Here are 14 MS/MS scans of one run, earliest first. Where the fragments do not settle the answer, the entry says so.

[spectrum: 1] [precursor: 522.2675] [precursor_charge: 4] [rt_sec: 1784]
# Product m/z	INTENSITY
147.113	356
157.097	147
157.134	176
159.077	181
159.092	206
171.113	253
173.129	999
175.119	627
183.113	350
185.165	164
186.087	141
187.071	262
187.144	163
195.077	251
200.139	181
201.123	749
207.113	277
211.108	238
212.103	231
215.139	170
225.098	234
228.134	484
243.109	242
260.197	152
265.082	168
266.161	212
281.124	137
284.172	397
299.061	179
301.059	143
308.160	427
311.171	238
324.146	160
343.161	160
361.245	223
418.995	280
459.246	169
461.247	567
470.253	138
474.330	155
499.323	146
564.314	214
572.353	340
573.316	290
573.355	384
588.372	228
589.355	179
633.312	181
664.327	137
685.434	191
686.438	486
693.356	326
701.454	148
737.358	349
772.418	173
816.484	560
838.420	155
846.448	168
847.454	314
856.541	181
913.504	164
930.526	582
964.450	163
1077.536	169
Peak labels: 147.113 = y1 +K, 284.172 = y2 +H, 470.253 = y3 +W, 633.312 = y4 +Y, 964.450 = y7 +TTE, 1077.536 = y8 +L, 737.358 = y12^2+, 212.103 = b2 +NP, 266.161 = y2-H2O, 195.077 = b2-NH3, 281.124 = b3-H2O, 159.092 = immonium W
Proposed sequence: NPSLSLATSHLTTEYWHK via the M+1 peak (strong)

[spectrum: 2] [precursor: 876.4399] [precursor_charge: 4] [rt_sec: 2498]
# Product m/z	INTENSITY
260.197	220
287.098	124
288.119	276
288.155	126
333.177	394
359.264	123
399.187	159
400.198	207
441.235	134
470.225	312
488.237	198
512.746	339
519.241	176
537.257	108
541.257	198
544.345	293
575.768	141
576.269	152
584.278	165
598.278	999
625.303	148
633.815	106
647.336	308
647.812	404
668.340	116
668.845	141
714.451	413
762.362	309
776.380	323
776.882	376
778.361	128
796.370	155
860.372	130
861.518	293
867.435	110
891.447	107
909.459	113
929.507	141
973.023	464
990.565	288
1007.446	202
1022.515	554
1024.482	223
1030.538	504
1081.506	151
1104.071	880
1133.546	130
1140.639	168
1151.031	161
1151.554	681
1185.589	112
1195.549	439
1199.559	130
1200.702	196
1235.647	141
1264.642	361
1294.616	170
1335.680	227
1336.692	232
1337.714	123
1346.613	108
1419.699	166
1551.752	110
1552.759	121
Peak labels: 260.197 = y2 +IK, 359.264 = y3 +V, 544.345 = y5 +GQ, 714.451 = y7 +GL, 861.518 = y8 +F, 990.565 = y9 +E, 1200.702 = y11 +PI, 929.507 = y17^2+, 973.023 = y18^2+ +S, 1030.538 = y19^2+ +D, 1104.071 = y20^2+ +F, 400.198 = b3 +VHY, 537.257 = b4 +H, 796.370 = b7 +GTT, 909.459 = b8 +I, 1024.482 = b9 +D, 512.746 = b9^2+, 1081.506 = b10 +G, 541.257 = b10^2+, 1195.549 = b11 +N, 598.278 = b11^2+, 399.187 = b11^3+, 1294.616 = b12 +V, 647.812 = b12^2+, 1151.031 = b21^2+, 1199.559 = b22^2+ +P, 519.241 = b4-H2O, 576.269 = b5-H2O, 778.361 = b7-H2O, 891.447 = b8-H2O, 287.098 = DGN internal
Proposed sequence: VHYHGTTIDGNVFDSSVERGEPIEFGLGQVIK via the M+2 peak (very strong)

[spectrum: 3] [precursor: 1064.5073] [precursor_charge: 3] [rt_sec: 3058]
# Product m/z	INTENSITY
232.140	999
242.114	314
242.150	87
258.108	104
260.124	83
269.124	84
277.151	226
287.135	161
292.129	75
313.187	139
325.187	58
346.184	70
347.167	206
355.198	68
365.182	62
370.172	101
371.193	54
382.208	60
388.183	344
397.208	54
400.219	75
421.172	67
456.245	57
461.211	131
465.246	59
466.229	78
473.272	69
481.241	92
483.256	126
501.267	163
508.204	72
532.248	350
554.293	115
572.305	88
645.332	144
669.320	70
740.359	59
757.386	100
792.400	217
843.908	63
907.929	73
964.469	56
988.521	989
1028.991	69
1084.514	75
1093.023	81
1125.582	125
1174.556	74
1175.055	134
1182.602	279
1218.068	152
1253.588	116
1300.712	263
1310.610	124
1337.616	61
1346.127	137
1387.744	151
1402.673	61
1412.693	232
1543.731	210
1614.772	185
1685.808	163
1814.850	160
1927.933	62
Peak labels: 232.140 = y2 +GR, 347.167 = y3 +N[+0.9840], 461.211 = y4 +N, 532.248 = y5 +A, 645.332 = y6 +I, 792.400 = y7 +F, 988.521 = y9 +PV, 1125.582 = y10 +H, 1182.602 = y11 +G, 1412.693 = y13 +TE, 1543.731 = y14 +M, 1614.772 = y15 +A, 1685.808 = y16 +A, 1814.850 = y17 +E, 907.929 = y17^2+, 1927.933 = y18 +I, 964.469 = y18^2+, 1028.991 = y19^2+ +E, 1093.023 = y20^2+ +Q, 1174.556 = y21^2+ +Y, 1218.068 = y22^2+ +S, 1253.588 = y23^2+ +A, 1310.610 = y24^2+ +N, 1346.127 = y25^2+ +A, 1402.673 = y26^2+ +L, 260.124 = b3 +TSA, 388.183 = b4 +Q, 501.267 = b5 +L, 572.305 = b6 +A, 757.386 = b8 +NA, 1084.514 = y20-NH3^2+, 1337.616 = y25-NH3^2+, 242.114 = b3-H2O, 370.172 = b4-H2O, 483.256 = b5-H2O, 554.293 = b6-H2O, 669.320 = b7-NH3, 740.359 = b8-NH3, 473.272 = a5, 242.150 = QL internal, 258.108 = QE internal, 269.124 = SAQ-H2O internal, 287.135 = SAQ internal, 292.129 = YQ internal, 313.187 = AQL internal, 371.193 = QEI internal, 400.219 = SAQL internal, 421.172 = YQE internal, 508.204 = SYQE internal, 1175.055 = y21^2+ isotope
Proposed sequence: TSAQLANASYQEIEAAMTEGHPVFIANN[+0.9840]GR (very strong)

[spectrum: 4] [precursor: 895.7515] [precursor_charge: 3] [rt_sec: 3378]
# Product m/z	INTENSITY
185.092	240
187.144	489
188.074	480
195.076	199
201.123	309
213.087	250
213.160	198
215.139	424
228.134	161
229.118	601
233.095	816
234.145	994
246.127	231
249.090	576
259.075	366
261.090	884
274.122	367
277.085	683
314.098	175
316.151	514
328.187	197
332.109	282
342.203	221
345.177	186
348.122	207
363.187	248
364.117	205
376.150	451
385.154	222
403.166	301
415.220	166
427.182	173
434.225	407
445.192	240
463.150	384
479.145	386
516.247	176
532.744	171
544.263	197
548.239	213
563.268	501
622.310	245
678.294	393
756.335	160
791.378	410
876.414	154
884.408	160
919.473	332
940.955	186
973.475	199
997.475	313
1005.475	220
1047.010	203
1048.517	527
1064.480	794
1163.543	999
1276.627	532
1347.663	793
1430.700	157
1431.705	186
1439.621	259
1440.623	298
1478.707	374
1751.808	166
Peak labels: 234.145 = y2 +SK, 363.187 = y3 +E, 434.225 = y4 +A, 563.268 = y5 +E, 678.294 = y6 +D, 791.378 = y7 +L, 919.473 = y8 +K, 1048.517 = y9 +E, 1163.543 = y10 +D, 1276.627 = y11 +I, 1347.663 = y12 +A, 1478.707 = y13 +M, 1751.808 = y15 +C[+57.0215]L, 876.414 = y15^2+, 997.475 = y17^2+ +EL, 1047.010 = y18^2+ +V, 277.085 = b2 +M[+15.9949]E, 364.117 = b3 +S, 479.145 = b4 +D, 345.177 = y3-H2O, 516.247 = y9-NH3^2+, 213.087 = b2-CH4SO, 259.075 = b2-H2O, 249.090 = a2, 201.123 = DL-CO internal, 213.160 = LV internal, 229.118 = DL internal, 246.127 = LC[+57.0215]-CO internal, 274.122 = LC[+57.0215] internal, 314.098 = ESD-H2O internal, 316.151 = SDL internal, 328.187 = DLV internal, 332.109 = ESD internal, 342.203 = LVE internal, 385.154 = ELC[+57.0215]-H2O internal, 403.166 = ELC[+57.0215] internal, 415.220 = SDLV internal, 445.192 = ESDL internal
Proposed sequence: M[+15.9949]ESDLVELC[+57.0215]LMAIDEKLDEAESK via the M+1 peak (very strong)

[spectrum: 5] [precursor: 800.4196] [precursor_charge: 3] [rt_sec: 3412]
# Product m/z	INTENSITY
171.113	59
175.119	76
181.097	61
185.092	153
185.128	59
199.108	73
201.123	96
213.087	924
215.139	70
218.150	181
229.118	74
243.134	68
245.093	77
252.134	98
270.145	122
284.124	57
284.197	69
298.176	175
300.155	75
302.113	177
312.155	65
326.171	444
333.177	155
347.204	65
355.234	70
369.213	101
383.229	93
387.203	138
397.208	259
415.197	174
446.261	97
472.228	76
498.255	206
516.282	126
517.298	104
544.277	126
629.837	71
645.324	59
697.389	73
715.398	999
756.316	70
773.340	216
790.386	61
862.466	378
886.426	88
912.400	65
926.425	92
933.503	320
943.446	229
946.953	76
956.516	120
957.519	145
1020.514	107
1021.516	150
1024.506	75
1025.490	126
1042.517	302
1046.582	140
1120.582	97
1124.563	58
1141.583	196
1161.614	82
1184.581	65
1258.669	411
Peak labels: 218.150 = y2 +AK, 333.177 = y3 +D, 446.261 = y4 +I, 517.298 = y5 +A, 715.398 = y7 +PT, 862.466 = y8 +F, 933.503 = y9 +A, 1046.582 = y10 +I, 1161.614 = y11 +D, 1258.669 = y12 +P, 629.837 = y12^2+, 229.118 = b2 +IN[+0.9840], 773.340 = b8, 886.426 = b9 +L, 943.446 = b10 +G, 1042.517 = b11 +V, 1141.583 = b12 +V, 697.389 = y7-H2O, 756.316 = b8-NH3, 926.425 = b10-NH3, 1024.506 = b11-H2O, 1025.490 = b11-NH3, 1124.563 = b12-NH3, 201.123 = a2, 171.113 = LG internal, 181.097 = PT-H2O internal, 185.092 = PD-CO internal, 185.128 = IA internal, 199.108 = PT internal, 213.087 = PD internal, 252.134 = PTA-H2O internal, 270.145 = PTA internal, 300.155 = DIA internal, 312.155 = VPD internal, 326.171 = PDI internal, 383.229 = PTAI internal, 397.208 = PDIA internal, 498.255 = PTAID internal, 544.277 = PDIAF internal
Proposed sequence: IN[+0.9840]GGSTQNLGVVPDIAFPTAIDAK (very strong)

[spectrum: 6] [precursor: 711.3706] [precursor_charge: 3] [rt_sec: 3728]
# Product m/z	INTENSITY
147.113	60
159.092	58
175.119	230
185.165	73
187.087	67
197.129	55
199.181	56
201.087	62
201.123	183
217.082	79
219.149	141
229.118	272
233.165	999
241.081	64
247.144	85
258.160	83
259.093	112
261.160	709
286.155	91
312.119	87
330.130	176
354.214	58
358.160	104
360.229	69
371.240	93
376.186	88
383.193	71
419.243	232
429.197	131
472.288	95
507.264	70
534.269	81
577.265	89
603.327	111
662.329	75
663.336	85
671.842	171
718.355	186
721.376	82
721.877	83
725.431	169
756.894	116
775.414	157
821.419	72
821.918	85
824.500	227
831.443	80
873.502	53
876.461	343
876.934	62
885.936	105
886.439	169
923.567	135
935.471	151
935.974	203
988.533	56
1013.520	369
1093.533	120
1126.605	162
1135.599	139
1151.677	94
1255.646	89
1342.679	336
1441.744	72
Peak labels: 175.119 = y1 +R, 419.243 = y3 +ML, 534.269 = y4 +D, 662.329 = y5 +Q, 775.414 = y6 +L, 876.461 = y7 +T, 1013.520 = y8 +H, 507.264 = y8^2+, 1126.605 = y9 +L, 1255.646 = y10 +E, 1342.679 = y11 +S, 671.842 = y11^2+, 1441.744 = y12 +V, 721.376 = y12^2+, 756.894 = y13^2+ +A, 821.419 = y14^2+ +E, 885.936 = y15^2+ +E, 935.471 = y16^2+ +V, 261.160 = b2 +IF, 360.229 = b3 +V, 663.336 = y11-NH3^2+, 876.934 = y15-H2O^2+, 233.165 = a2, 201.087 = EA internal, 201.123 = VE-CO internal, 217.082 = SE internal, 219.149 = FV-CO internal, 229.118 = VE internal, 241.081 = EE-H2O internal, 247.144 = FV internal, 259.093 = EE internal, 312.119 = EEA-H2O internal, 330.130 = EEA internal, 358.160 = VEE internal, 376.186 = FVE internal, 429.197 = VEEA internal, 721.877 = y12^2+ isotope, 821.918 = y14^2+ isotope, 886.439 = y15^2+ isotope, 935.974 = y16^2+ isotope
Proposed sequence: IFVEEAVSELHTLQDMLR via the M+2 peak (very strong)

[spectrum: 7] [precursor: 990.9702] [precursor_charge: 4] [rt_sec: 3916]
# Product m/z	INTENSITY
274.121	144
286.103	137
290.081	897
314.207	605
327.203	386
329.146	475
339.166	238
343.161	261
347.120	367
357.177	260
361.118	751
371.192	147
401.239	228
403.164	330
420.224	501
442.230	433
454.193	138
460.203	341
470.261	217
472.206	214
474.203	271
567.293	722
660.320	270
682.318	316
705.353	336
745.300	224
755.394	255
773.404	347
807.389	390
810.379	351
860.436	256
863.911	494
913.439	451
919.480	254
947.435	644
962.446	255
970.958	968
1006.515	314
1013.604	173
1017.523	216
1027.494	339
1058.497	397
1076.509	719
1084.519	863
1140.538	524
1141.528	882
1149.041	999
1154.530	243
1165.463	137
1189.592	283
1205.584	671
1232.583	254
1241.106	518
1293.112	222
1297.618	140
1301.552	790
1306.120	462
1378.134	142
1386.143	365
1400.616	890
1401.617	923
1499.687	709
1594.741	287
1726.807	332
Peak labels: 420.224 = y3 +WSK, 567.293 = y4 +F, 682.318 = y5 +D, 810.379 = y6 +Q, 947.435 = y7 +H, 1301.552 = y10 +C[+57.0215]GH, 1400.616 = y11 +V, 1499.687 = y12 +V, 1726.807 = y14 +NL, 863.911 = y14^2+, 913.439 = y15^2+ +V, 970.958 = y16^2+ +D, 1027.494 = y17^2+ +L, 1084.519 = y18^2+ +N, 1149.041 = y19^2+ +E, 1205.584 = y20^2+ +I, 1241.106 = y21^2+ +A, 314.207 = b3 +TLV, 401.239 = b4 +S, 660.320 = b7 +SGD, 773.404 = b8 +L, 860.436 = b9 +S, 1076.509 = b11 +SE, 1189.592 = b12 +L, 962.446 = y16-NH3^2+, 1140.538 = y19-NH3^2+, 1232.583 = y21-NH3^2+, 470.261 = b5-H2O, 755.394 = b8-H2O, 1058.497 = b11-H2O, 274.121 = LC[+57.0215] internal, 290.081 = C[+57.0215]E internal, 327.203 = VNL internal, 329.146 = DVN internal, 339.166 = IEN-H2O internal, 343.161 = NLD internal, 347.120 = SSGD internal, 357.177 = IEN internal, 361.118 = C[+57.0215]EA internal, 403.164 = ELC[+57.0215] internal, 442.230 = NLDV internal, 460.203 = GHHQ internal, 472.206 = ENLD internal, 474.203 = LC[+57.0215]EA internal, 1401.617 = y11 isotope
Proposed sequence: TLVSSGDLSSELC[+57.0215]EAIENLDVNLVVC[+57.0215]GHHQDFWSK via the M+2 peak (very strong)

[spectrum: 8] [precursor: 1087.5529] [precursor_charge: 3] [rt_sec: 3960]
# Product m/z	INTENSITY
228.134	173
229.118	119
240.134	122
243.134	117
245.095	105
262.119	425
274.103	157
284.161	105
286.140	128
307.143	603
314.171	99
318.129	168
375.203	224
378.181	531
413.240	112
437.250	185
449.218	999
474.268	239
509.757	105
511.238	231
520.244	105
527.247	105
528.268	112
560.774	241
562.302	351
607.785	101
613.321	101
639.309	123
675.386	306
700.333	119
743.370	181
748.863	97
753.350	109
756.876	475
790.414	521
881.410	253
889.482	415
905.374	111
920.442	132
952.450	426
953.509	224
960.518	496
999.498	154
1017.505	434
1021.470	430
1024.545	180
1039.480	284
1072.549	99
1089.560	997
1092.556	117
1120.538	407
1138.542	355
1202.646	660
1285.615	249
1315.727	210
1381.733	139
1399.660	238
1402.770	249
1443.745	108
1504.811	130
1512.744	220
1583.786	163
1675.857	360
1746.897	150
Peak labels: 307.143 = y2 +C[+57.0215]K, 378.181 = y3 +A, 449.218 = y4 +A, 562.302 = y5 +L, 675.386 = y6 +L, 790.414 = y7 +D, 889.482 = y8 +V, 960.518 = y9 +A, 1089.560 = y10 +E, 1202.646 = y11 +I, 1315.727 = y12 +L, 1402.770 = y13 +S, 1675.857 = y16 +GDT, 1746.897 = y17 +A, 437.250 = b4, 639.309 = b6 +SD, 753.350 = b7 +N, 881.410 = b8 +Q, 952.450 = b9 +A, 1039.480 = b10 +S, 520.244 = b10^2+, 1138.542 = b11 +V, 1285.615 = b12 +F, 1399.660 = b13 +N, 700.333 = b13^2+, 1512.744 = b14 +L, 756.876 = b14^2+, 1583.786 = b15 +A, 1021.470 = b10-H2O, 511.238 = b10-H2O^2+, 1120.538 = b11-H2O, 560.774 = b11-H2O^2+, 228.134 = NL internal, 229.118 = DL internal, 243.134 = IE internal, 262.119 = FN internal, 274.103 = GDT internal, 286.140 = AVD internal, 314.171 = IEA internal, 375.203 = FNL internal, 413.240 = IEAV internal, 474.268 = VFNL internal
Proposed sequence: SLVHSDNQASVFNLAGDTSLIEAVDLLAAC[+57.0215]K via the M+2 peak (very strong)

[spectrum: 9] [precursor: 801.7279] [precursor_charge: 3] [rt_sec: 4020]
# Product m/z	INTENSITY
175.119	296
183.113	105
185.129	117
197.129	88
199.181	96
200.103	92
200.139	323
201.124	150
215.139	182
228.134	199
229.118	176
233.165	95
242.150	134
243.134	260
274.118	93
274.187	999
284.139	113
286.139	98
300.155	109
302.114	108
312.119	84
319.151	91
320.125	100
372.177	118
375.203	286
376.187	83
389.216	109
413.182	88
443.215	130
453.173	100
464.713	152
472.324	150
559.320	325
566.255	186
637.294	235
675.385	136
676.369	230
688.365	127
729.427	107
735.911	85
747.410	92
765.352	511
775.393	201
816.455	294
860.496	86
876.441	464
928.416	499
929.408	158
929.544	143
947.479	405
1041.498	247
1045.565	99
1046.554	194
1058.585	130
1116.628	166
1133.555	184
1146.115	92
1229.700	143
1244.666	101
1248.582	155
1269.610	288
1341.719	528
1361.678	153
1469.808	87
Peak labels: 175.119 = y1 +R, 274.187 = y2 +V, 389.216 = y3 +D, 559.320 = y5 +GL, 688.365 = y6 +E, 775.393 = y7 +S, 876.441 = y8 +T, 947.479 = y9 +A, 1133.555 = y10 +W, 1248.582 = y11 +D, 1361.678 = y12 +I, 453.173 = b4, 566.255 = b5 +L, 637.294 = b6 +A, 319.151 = b6^2+, 765.352 = b7 +Q, 928.416 = b8 +Y, 464.713 = b8^2+, 1041.498 = b9 +I, 1269.610 = b11 +ID, 185.129 = AL internal, 200.103 = AQ internal, 201.124 = ID-CO internal, 229.118 = ID internal, 274.118 = DW-CO internal, 286.139 = GLD internal, 300.155 = DAL internal, 302.114 = DW internal
Proposed sequence: HEDALAQYIIDWATSEGLDVR via the M+1 peak (very strong)

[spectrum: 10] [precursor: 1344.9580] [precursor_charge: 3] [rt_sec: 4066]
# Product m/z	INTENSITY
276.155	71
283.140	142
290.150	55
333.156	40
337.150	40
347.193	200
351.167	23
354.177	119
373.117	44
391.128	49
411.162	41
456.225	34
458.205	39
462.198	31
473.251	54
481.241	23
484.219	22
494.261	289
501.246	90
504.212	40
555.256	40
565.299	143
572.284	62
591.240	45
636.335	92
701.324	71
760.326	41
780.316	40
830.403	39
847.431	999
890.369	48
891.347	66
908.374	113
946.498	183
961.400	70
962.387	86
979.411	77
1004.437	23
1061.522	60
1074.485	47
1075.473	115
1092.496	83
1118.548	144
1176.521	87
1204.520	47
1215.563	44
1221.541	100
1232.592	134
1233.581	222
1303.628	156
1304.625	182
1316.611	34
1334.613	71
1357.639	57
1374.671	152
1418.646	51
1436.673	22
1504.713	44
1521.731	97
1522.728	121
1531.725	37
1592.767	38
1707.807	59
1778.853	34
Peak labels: 276.155 = y2 +EK, 347.193 = y3 +A, 494.261 = y4 +F, 565.299 = y5 +A, 636.335 = y6 +A, 847.431 = y8 +PN, 946.498 = y9 +V, 1061.522 = y10 +D, 1118.548 = y11 +G, 1232.592 = y12 +N, 1303.628 = y13 +A, 1374.671 = y14 +A, 1521.731 = y15 +F, 1592.767 = y16 +A, 1707.807 = y17 +N[+0.9840], 780.316 = b8, 908.374 = b9 +Q, 979.411 = b10 +A, 1092.496 = b11 +I, 1221.541 = b12 +E, 1334.613 = b13 +I, 830.403 = y8-NH3, 1215.563 = y12-NH3, 1357.639 = y14-NH3, 462.198 = b5-H2O, 591.240 = b6-H2O, 890.369 = b9-H2O, 891.347 = b9-NH3, 961.400 = b10-H2O, 962.387 = b10-NH3, 1074.485 = b11-H2O, 1075.473 = b11-NH3, 1204.520 = b12-NH3, 1316.611 = b13-H2O, 1418.646 = b14-NH3, 283.140 = PNA internal, 290.150 = AFA internal, 354.177 = PNAA internal, 373.117 = C[+57.0215]TE-H2O internal, 391.128 = C[+57.0215]TE internal, 501.246 = PNAAF internal, 504.212 = C[+57.0215]TEL internal, 572.284 = PNAAFA internal, 1304.625 = y13 isotope, 1522.728 = y15 isotope
Proposed sequence: ASGYTEGNQAIEITSEVC[+57.0215]TELAN[+0.9840]AFAANGDVPNAAFAEK via the M+1 peak (moderate); else ASGYTEGNQAIEITSEVC[+57.0215]TELANAFAANGDVPNAAFAEK via the M+2 peak (very weak)
A deamidated peptide is hard to tell from a heavier isotope of the unmodified one.

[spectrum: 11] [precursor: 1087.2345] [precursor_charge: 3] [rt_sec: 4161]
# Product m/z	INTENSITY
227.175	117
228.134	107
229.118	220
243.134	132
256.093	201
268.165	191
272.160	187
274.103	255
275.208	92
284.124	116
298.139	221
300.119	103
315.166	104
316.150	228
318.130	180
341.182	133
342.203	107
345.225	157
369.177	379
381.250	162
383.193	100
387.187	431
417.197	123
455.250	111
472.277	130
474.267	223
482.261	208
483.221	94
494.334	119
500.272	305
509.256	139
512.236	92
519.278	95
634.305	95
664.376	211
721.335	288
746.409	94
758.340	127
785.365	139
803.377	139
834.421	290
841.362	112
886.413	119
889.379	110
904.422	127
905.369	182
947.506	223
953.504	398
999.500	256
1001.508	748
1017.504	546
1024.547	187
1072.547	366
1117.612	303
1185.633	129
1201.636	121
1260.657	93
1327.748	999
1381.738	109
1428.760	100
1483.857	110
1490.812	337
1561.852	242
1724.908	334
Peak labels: 275.208 = y2 +KK, 519.278 = y4 +DE, 634.305 = y5 +D, 721.335 = y6 +S, 834.421 = y7 +L, 947.506 = y8 +I, 1117.612 = y10 +GL, 1327.748 = y12 +PL, 664.376 = y12^2+, 1490.812 = y13 +Y, 1561.852 = y14 +A, 1724.908 = y15 +Y, 229.118 = b2 +LD, 316.150 = b3 +S, 387.187 = b4 +A, 500.272 = b5 +L, 298.139 = b3-H2O, 369.177 = b4-H2O, 482.261 = b5-H2O, 472.277 = a5, 227.175 = LL internal, 228.134 = LN internal, 243.134 = LE internal, 256.093 = DSA-H2O internal, 268.165 = PLG internal, 272.160 = SAL internal, 274.103 = DSA internal, 315.166 = SLN internal, 381.250 = PLGL internal, 494.334 = PLGLI internal
Proposed sequence: LDSALLESLNYSNIYAYPLGLILSDDEKK via the M+2 peak (strong); else LDSALLESLN[+0.9840]YSNIYAYPLGLILSDDEKK via the M+1 peak (very weak); else LDSALLESLNYSN[+0.9840]IYAYPLGLILSDDEKK via the M+1 peak (very weak)
A deamidated peptide is hard to tell from a heavier isotope of the unmodified one.

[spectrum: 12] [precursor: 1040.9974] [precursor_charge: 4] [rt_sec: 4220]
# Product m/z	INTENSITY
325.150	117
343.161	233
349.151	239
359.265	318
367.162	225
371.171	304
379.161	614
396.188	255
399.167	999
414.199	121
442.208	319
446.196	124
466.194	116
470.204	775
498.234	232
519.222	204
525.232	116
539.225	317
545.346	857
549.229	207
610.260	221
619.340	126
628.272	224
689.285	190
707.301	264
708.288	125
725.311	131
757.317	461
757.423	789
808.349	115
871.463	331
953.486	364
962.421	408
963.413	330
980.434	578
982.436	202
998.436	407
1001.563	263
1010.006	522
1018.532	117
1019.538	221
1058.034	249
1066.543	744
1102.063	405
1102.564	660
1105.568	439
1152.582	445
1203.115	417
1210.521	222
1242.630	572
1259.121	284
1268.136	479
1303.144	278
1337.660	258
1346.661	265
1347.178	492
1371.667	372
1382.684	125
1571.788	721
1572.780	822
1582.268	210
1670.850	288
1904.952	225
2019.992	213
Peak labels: 359.265 = y3 +VIK, 545.346 = y4 +W, 757.423 = y6 +PD, 871.463 = y7 +N, 1018.532 = y8 +F, 1105.568 = y9 +S, 1242.630 = y10 +H, 1371.667 = y11 +E, 1571.788 = y13 +SL, 1670.850 = y14 +V, 1904.952 = y16 +SF, 1010.006 = y17^2+ +N, 1066.543 = y18^2+ +L, 1102.063 = y19^2+ +A, 1152.582 = y20^2+ +T, 1203.115 = y21^2+ +T, 1303.144 = y23^2+ +AE, 1346.661 = y24^2+ +S, 379.161 = b3 +TNY, 466.194 = b4 +S, 725.311 = b7 +TSA, 998.436 = b10 +TTA, 1210.521 = b12 +PD, 1058.034 = y18-NH3^2+, 1259.121 = y22-NH3^2+, 1337.660 = y24-H2O^2+, 549.229 = b5-H2O, 707.301 = b7-H2O, 708.288 = b7-NH3, 808.349 = b8-H2O, 980.434 = b10-H2O, 349.151 = NSF internal, 399.167 = PDW internal, 470.204 = APDW internal, 498.234 = PDWV internal, 628.272 = PDWASA internal, 1019.538 = y8 isotope, 1102.564 = y19^2+ isotope, 1572.780 = y13 isotope
Proposed sequence: TNYSTSATTAPDWASAETTALNSFVSLEHSFNPDWVIK via the M+2 peak (very strong)

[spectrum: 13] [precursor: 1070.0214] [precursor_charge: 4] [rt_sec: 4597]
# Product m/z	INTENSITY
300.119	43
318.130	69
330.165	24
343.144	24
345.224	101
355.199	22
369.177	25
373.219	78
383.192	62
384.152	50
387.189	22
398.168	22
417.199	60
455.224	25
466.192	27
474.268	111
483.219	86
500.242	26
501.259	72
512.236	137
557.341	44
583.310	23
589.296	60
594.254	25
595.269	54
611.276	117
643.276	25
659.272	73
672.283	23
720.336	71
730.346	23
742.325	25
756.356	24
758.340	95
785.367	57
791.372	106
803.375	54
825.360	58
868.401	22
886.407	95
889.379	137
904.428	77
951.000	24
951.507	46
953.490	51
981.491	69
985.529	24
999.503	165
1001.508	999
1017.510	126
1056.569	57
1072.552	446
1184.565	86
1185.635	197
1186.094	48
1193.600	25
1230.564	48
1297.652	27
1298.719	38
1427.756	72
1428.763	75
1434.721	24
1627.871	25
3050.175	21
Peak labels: 345.224 = y3 +GLR, 474.268 = y4 +E, 589.296 = y5 +D, 720.336 = y6 +M, 791.372 = y7 +A, 1001.508 = y9 +PI, 501.259 = y9^2+, 1072.552 = y10 +A, 1185.635 = y11 +I, 1298.719 = y12 +L, 1427.756 = y13 +E, 1627.871 = y15 +TV, 318.130 = b3 +TTD, 417.199 = b4 +V, 803.375 = b8, 904.428 = b9 +T, 1017.510 = b10 +L, 387.189 = y7-H2O^2+, 300.119 = b3-H2O, 500.242 = b5-H2O, 672.283 = b7-H2O, 785.367 = b8-H2O, 886.407 = b9-H2O, 999.503 = b10-H2O, 330.165 = DIT internal, 383.192 = PEGV internal, 384.152 = PGDN internal, 483.219 = PGDNV internal, 512.236 = PEGVE internal, 611.276 = PGDNVQ internal, 643.276 = PEGVEM internal, 1428.763 = y13 isotope
Proposed sequence: TTDVTGDITLPEGVEMVM[+15.9949]PGDNVQMTVELIAPIAMDEGLR via the M+3 peak (very weak); else TTDVTGDITLPEGVEM[+15.9949]VMPGDNVQMTVELIAPIAMDEGLR via the M+3 peak (very weak); else TTDVTGDITLPEGVEMVMPGDN[+0.9840]VQM[+15.9949]TVELIAPIAMDEGLR via the M+2 peak (very weak); else TTDVTGDITLPEGVEMVMPGDNVQM[+15.9949]TVELIAPIAMDEGLR via the M+3 peak (very weak)

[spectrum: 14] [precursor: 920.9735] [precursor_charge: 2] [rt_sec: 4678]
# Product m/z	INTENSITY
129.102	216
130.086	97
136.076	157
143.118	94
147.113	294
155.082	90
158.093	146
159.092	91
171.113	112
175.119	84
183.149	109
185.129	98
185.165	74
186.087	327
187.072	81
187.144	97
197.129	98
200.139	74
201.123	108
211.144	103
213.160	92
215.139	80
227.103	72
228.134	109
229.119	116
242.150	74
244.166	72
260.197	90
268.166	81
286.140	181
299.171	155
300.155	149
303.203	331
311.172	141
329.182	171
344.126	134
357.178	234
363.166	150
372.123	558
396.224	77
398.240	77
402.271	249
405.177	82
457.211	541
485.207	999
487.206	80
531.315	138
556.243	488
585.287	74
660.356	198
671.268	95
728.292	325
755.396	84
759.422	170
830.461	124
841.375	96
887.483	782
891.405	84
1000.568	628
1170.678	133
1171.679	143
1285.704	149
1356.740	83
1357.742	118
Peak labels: 147.113 = y1 +K, 303.203 = y3 +GV, 402.271 = y4 +V, 531.315 = y5 +E, 660.356 = y6 +E, 759.422 = y7 +V, 830.461 = y8 +A, 887.483 = y9 +G, 1000.568 = y10 +I, 1170.678 = y12 +GI, 1285.704 = y13 +D, 1356.740 = y14 +A, 372.123 = b3 +C[+39.9949]DL, 485.207 = b4 +I, 556.243 = b5 +A, 671.268 = b6 +D, 728.292 = b7 +G, 841.375 = b8 +I, 129.102 = y1-H2O, 130.086 = y1-NH3, 344.126 = a3, 457.211 = a4, 143.118 = GI-CO internal, 171.113 = GI internal, 185.129 = IA internal, 187.072 = AD internal, 201.123 = DL-CO internal, 228.134 = GAV internal, 229.119 = DL internal, 242.150 = IGA internal, 286.140 = DGI internal, 300.155 = IAD internal, 357.178 = IADG internal, 1171.679 = y12 isotope, 1357.742 = y14 isotope
Proposed sequence: C[+39.9949]DLIADGIIGAVEEVGVK (moderate)

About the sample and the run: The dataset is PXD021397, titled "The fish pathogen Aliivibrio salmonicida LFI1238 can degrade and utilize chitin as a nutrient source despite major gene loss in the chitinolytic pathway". The analysed material came from Aliivibrio salmonicida LFI1238. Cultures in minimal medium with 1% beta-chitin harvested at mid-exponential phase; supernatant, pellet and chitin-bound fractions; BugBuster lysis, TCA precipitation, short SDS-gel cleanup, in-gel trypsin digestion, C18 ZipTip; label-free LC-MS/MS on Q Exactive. The sample: strain: LFI1238; medium: minimal medium with 1% beta-chitin as sole carbon source; time: mid-exponential phase. Peptides were generated by digestion with trypsin. The measurements used Q Exactive as the mass spectrometer and HCD for fragmentation.